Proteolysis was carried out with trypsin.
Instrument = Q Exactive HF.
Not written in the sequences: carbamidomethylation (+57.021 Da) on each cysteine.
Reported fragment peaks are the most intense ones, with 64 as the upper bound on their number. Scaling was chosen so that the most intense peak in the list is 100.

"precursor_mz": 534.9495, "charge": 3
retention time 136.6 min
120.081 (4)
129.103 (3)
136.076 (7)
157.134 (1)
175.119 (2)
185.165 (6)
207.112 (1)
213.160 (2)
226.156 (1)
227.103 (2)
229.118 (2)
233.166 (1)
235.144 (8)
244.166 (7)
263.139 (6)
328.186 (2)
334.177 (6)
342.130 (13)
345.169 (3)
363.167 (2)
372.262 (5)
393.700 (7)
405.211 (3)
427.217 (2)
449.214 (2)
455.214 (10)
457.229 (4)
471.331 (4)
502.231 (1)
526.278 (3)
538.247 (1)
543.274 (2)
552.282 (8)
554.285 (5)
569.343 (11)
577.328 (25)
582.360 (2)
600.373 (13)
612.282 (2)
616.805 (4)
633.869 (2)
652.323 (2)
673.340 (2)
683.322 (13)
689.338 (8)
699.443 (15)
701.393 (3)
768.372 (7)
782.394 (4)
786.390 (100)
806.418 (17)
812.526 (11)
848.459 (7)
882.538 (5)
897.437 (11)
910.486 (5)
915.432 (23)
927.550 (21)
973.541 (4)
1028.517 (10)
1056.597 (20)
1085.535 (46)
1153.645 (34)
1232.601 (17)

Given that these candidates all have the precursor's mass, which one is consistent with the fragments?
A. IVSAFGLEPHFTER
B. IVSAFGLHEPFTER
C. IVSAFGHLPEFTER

Best fit: A
The b and y ion matches total 16 for A, 12 for B and 11 for C.

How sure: 0.99
Identified fragments:
120.08	F immonium
175.12	y1+
185.17	a2+
213.16	b2+
227.10	internal EP
345.17	y5++
363.17	internal SAFG
393.70	y6++
405.21	y3+
449.21	y7-H2O++
526.28	b10++
543.27	y9++
552.28	y4+
612.28	internal PHFTE
616.81	y10++
652.32	y11++
689.34	y5+
768.37	y6-H2O+
786.39	y6+
897.44	y7-H2O+
915.43	y7+
1028.52	y8+
1085.54	y9+
1232.60	y10+
Probable second peptide in the scan: VYALPEDLVEVKPK/3 at m/z 533.97, with y2+ 244.17, b2+ 263.14, b3+ 334.18, y3+ 372.26, y4+ 471.33, y5+ 600.37, y6+ 699.44, y7+ 812.53, y8+ 927.55, y9+ 1056.60, y10+ 1153.65